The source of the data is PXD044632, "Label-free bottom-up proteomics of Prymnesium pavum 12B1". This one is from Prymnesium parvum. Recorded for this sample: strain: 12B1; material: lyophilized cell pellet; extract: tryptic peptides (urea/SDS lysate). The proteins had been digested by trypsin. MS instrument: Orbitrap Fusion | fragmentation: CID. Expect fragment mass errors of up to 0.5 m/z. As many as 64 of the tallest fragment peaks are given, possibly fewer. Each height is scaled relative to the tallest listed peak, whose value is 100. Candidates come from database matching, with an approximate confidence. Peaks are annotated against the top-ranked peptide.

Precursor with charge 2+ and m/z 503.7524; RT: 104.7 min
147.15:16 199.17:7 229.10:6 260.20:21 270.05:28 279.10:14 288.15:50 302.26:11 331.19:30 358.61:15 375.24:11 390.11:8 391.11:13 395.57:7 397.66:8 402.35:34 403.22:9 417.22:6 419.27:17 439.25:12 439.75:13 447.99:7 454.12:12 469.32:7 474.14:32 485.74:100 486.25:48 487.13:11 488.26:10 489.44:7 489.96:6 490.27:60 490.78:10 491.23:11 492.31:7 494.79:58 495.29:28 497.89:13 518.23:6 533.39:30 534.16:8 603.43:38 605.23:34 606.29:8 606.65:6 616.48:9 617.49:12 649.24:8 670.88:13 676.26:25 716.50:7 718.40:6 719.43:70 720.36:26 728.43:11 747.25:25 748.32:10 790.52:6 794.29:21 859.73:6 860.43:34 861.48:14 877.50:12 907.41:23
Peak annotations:
147.15	y1
199.17	b2-H2O
260.20	y2
270.05	b3-H2O
288.15	b3
331.19	y3
402.35	y4
403.22	y4 iso1
439.25	y8^2
474.14	b4
494.79	p-H2O^2
533.39	y5
605.23	b5
606.29	b5 iso1
676.26	b6
719.43	y6
720.36	y6 iso1
747.25	b7
748.32	b7 iso1
790.52	y7
860.43	b8
861.48	b8 iso1
877.50	y8
Putative IDs:
  (+42.01)-SSAWMAALK, 0.99
PTMs: acetylation on the N-terminus
Theoretical neutral mass: 1005.4954 Da
Precursor mass error: -5.1 ppm
Intensity explained: 48%
Backbone bonds with an ion: 8 of 8
Protein's organism: Prymnesium parvum
Precursor neutral mass: 1005.490 Da
Order not shown by the fragments: none